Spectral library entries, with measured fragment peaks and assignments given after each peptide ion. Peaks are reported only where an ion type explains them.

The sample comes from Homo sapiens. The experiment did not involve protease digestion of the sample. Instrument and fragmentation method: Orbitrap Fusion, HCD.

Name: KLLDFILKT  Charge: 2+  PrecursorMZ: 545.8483
84.081: 1000 <imm(K-NH3)>;
86.096: 706 <imm(L/I)>;
101.107: 54 <a1>;
120.081: 317 <imm(F)>;
229.155: 137 <y4-NH3^2>;
242.187: 136 <b2>;
248.161: 119 <y2>;
342.203: 64 <int. LLD>;
355.271: 51 <b3>;
376.187: 128 <int. LDF>;
489.271: 86 <int. LLDF>;
730.451: 58 <b6>
Est. probability: 95%

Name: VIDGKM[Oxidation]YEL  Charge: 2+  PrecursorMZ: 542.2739
84.044: 71 <imm(E-H2O)>;
84.081: 224 <imm(K-NH3)>;
86.096: 1000 <imm(L/I)>;
132.102: 182 <y1>;
136.076: 167 <imm(Y)>;
185.165: 766 <a2>;
213.160: 338 <b2>;
243.134: 81 <y2-H2O>;
301.151: 88 <int. DGK>;
476.726: 203 <b8^2>;
533.269: 71 <prec-H2O^2>;
756.360: 98 <y6>;
807.387: 137 <y7-CH4SO>;
853.375: 75 <y7-H2O>;
871.386: 820 <y7>;
952.441: 169 <b8>;
984.468: 64 <y8>
Est. probability: 99%

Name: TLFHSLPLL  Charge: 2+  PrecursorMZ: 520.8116
86.096: 1000 <imm(L/I)>;
110.071: 260 <imm(H)>;
120.080: 153 <imm(F)>;
132.102: 578 <y1>;
187.144: 211 <a2>;
215.139: 131 <b2>;
285.134: 99 <int. FH>;
342.238: 273 <y3>;
398.721: 278 <b7^2>;
455.263: 199 <b8^2>;
568.288: 127 <b5-H2O>;
586.299: 138 <b5>;
681.372: 288 <b6-H2O>;
699.382: 533 <b6>;
826.480: 100 <y7>;
909.519: 512 <b8>
Est. probability: 99%

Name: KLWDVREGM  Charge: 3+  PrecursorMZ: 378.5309
84.081: 1000 <imm(K-NH3)>;
86.097: 242 <imm(L/I)>;
102.056: 53 <imm(E)>;
104.054: 257 <imm(M)>;
112.088: 78 <imm(R-NH3)>;
150.060: 243 <y1>;
159.093: 183 <imm(W)>;
207.082: 58 <y2>;
242.189: 53 <b2>;
256.180: 56 <int. VR>;
272.151: 229 <b4^2>;
399.739: 146 <b6^2>;
442.246: 95 <int. VREG>;
464.261: 70 <b7^2>;
474.218: 60 <y4-H2O>;
492.229: 420 <y4>;
492.773: 457 <b8^2>;
543.299: 433 <b4>;
557.287: 56 <int. WDVR>;
591.299: 123 <y5>
Est. probability: 98%